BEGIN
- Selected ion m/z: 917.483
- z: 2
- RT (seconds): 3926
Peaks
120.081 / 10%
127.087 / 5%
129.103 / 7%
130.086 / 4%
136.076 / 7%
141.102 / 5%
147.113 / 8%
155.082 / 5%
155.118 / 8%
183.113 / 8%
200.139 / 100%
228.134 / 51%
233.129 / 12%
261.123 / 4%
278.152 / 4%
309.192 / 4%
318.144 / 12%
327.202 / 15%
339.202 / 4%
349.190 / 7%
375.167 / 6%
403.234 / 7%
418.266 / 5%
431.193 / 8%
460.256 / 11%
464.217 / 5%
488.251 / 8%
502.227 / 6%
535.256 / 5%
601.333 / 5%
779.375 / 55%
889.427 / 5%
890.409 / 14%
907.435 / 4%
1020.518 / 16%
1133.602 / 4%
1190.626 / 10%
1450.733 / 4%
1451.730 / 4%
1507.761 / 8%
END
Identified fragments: 120.081 = imm(F), 127.087 = int. GP-CO, 129.103 = y1-H2O, 130.086 = y1-NH3, 136.076 = imm(Y), 147.113 = y1, 155.082 = int. GP, 200.139 = a2, 228.134 = b2, 233.129 = int. PY-CO, 261.123 = int. PY, 278.152 = y2, 309.192 = b3-H2O, 318.144 = int. GPY, 327.202 = b3, 339.202 = int. LQP, 349.190 = y3, 375.167 = int. GPYG, 431.193 = int. PFAD, 464.217 = y4, 502.227 = int. PFADA, 535.256 = y5, 779.375 = y7, 889.427 = y8-H2O, 890.409 = y8-NH3, 907.435 = y8, 1020.518 = y9, 1133.602 = y10, 1190.626 = y11, 1450.733 = y13, 1451.730 = y13+i, 1507.761 = y14
Candidates, best first:
1) NIVGPYGILQPFADAMK	confident
Modified residues: none | Molecular formula: C85H132N20O23S | Monoisotopic mass: 1832.9495 Da | Intensity explained: 88% | Cleavages seen: 13 of 16 | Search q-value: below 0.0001 | Neutral mass: 1832.951 Da | Residues the ladder does not order: N1-I2, P5-Y6, P11-F12

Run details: The analysed material came from Mus musculus. The study examines how loss of complex I subunit NDUFS4, in a mouse model of Leigh syndrome, affects complex I structure, assembly and function. This dataset gives label-free relative quantification of proteins in kidney mitochondrial membranes from wild-type and ndufs4 knockout littermates, with repeated injections of one sample per genotype. The sample: material: kidney mitochondrial membranes; genotype: wild type; health: healthy; time: age 4-5 weeks. The proteins underwent trypsin digestion. MS2 spectra: HCD, acquired on Q Exactive HF.